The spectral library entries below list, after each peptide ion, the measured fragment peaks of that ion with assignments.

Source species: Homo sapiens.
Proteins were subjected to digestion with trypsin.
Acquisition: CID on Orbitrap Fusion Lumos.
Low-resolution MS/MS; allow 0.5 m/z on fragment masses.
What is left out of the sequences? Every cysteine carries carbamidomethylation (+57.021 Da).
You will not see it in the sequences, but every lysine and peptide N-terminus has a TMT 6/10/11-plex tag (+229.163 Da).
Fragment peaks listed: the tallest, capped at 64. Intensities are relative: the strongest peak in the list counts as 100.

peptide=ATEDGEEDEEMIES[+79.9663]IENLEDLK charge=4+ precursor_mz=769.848
367.29; 12.8 y4^2
368.76; 22.6
376.25; 97.8 y1
489.32; 35.8 y2
490.21; 10.0 y2 13C
545.38; 10.6 y7^2
546.73; 18.7
567.77; 30.4
603.22; 34.6
604.44; 100.0 y3
611.39; 16.2
634.59; 13.8
658.47; 10.0
667.65; 83.6
690.38; 10.6
697.39; 14.8
703.23; 14.6 b5
704.32; 20.1
716.00; 11.5
720.79; 53.2
726.10; 44.3
730.12; 25.0
731.25; 23.2
733.32; 57.3 y4 or b11^2
734.36; 12.2
735.20; 10.0
736.14; 26.8
737.10; 15.8
752.05; 14.6
753.30; 9.9
756.07; 14.6
757.24; 15.2
758.32; 12.2
760.83; 27.1
781.97; 26.7
789.97; 46.0 b12^2
806.95; 14.5
819.79; 10.6
825.07; 48.3
832.40; 20.7 b6
840.76; 10.3
854.25; 25.2 b13^2
863.52; 31.0
871.90; 14.3 y12^2
881.38; 11.8
888.72; 16.3
889.62; 12.7
901.11; 83.4
936.41; 12.1 y13^2
945.51; 57.5 b15-H3PO4^2
961.22; 20.9 b7
993.73; 10.3
1000.33; 13.0
1010.44; 10.2
1058.51; 16.1 y15^2 or b8-H2O
1059.22; 11.7
1076.15; 12.6
1094.12; 22.4
1116.10; 18.0 b17^2
1123.73; 11.1
1172.76; 86.6 b18^2
1294.29; 14.1
1294.99; 27.1 b20^2
1334.45; 16.3 b10
Match confidence: 99%

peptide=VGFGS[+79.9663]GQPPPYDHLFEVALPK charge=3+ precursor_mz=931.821
376.29; 30.8 y1
473.32; 97.4 y2
570.02; 15.5
586.37; 23.2 y3
657.29; 39.1 y4
658.31; 15.6 y4 13C
659.26; 14.9
756.31; 22.1 y5 or b12^2
770.43; 26.0
776.13; 18.4 b13-H3PO4^2
813.73; 33.8
824.69; 18.9 b13^2
829.58; 22.6 y12^2
832.71; 41.9 b14-H3PO4^2
834.43; 15.8
844.20; 56.2
845.42; 17.2
861.31; 17.2
872.17; 23.3
873.44; 16.9
876.44; 15.7
878.21; 52.1 y13^2
881.49; 32.3 b14^2
882.94; 62.1
885.45; 17.6 y6
887.48; 31.6
905.31; 37.0
906.37; 15.4
907.51; 100.0
908.70; 22.2
911.50; 15.0
912.41; 54.8
914.28; 33.8
915.51; 27.3
916.90; 15.0
917.74; 20.5
918.85; 29.6
920.37; 15.1
922.89; 18.2
942.41; 37.4 b7
970.46; 45.2 b16-H3PO4^2
976.63; 22.1
997.43; 17.7
1003.21; 19.2
1005.30; 19.1
1016.81; 18.4
1019.87; 92.8 b16^2 or b17-H3PO4^2
1032.47; 31.2 y7
1033.59; 27.1
1039.56; 20.7 b8
1055.77; 83.6 b18-H3PO4^2
1057.36; 15.1
1065.52; 17.0
1069.28; 52.3 b17^2
1073.21; 15.1
1074.63; 30.8
1082.54; 20.3
1104.77; 74.2 b18^2
1112.24; 72.9 b19-H3PO4^2
1150.62; 41.5
1160.89; 30.9 b19^2 or b20-H3PO4^2
1161.71; 55.3
1233.84; 17.5
1282.77; 15.2 y9
Match confidence: 99%